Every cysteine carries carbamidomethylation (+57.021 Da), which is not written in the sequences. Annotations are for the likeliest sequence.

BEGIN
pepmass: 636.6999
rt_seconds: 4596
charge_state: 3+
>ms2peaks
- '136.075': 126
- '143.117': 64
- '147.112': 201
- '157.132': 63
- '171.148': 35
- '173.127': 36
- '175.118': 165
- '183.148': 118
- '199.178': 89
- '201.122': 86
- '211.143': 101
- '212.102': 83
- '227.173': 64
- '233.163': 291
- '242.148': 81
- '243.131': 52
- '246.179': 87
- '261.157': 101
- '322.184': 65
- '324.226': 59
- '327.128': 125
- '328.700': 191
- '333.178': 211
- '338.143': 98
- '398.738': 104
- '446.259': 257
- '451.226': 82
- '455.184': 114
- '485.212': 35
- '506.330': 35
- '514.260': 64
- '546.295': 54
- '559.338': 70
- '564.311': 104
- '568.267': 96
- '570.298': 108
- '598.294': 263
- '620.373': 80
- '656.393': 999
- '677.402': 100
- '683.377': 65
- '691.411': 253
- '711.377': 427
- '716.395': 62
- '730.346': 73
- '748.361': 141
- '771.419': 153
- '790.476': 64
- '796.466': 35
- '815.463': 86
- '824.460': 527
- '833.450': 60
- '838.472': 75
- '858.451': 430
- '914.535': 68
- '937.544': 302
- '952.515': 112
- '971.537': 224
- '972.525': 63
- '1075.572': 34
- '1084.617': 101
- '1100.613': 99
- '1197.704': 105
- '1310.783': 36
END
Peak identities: 147.112 -> y1, 173.127 -> internal-LS-CO, 183.148 -> internal-PL-CO, 199.178 -> internal-LL-CO, 201.122 -> internal-LS, 211.143 -> internal-PL, 227.173 -> internal-LL, 233.163 -> a2, 261.157 -> b2, 322.184 -> internal-AHL, 324.226 -> internal-PLL, 328.700 -> y6++, 333.178 -> y3, 338.143 -> internal-EAH, 446.259 -> y4, 451.226 -> internal-EAHL, 485.212 -> internal-FEAH, 559.338 -> y5, 570.298 -> a5, 598.294 -> b5, 656.393 -> y6, 711.377 -> b6, 771.419 -> y7, 796.466 -> a7, 815.463 -> y15-H2O++, 824.460 -> b7, 858.451 -> y8, 937.544 -> b8, 971.537 -> y9, 1084.617 -> y10, 1197.704 -> y11, 1310.783 -> y12
Peptide: IFEAHLLLLSDPLLGEK (prob. 0.99)
Modifications: none | Chemical formula: C90H146N20O25 | Precursor mass error: +0.6 ppm | Share of listed intensity explained: 68% | Cleavages seen: 12 of 16
Likely also present: AGIPNDQLM[+15.9949]NFANFLVK, charge 3, m/z 636.66; its peaks: 242.148 -> b3, 246.179 -> y2, 506.330 -> y4, 568.267 -> b6, 620.373 -> y5, 691.411 -> y6, 838.472 -> y7, 952.515 -> y8

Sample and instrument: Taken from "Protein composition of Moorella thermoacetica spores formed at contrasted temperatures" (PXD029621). Taxonomy: Moorella thermoacetica ATCC 39073. Conditions of this sample: strain: ATCC 39073; material: spores; treatment: sporulation at 55 °C; medium: meat liver agar; extract: total spore protein extract. The peptides result from digestion with trypsin. MS instrument: Exactive Plus | fragmentation: HCD.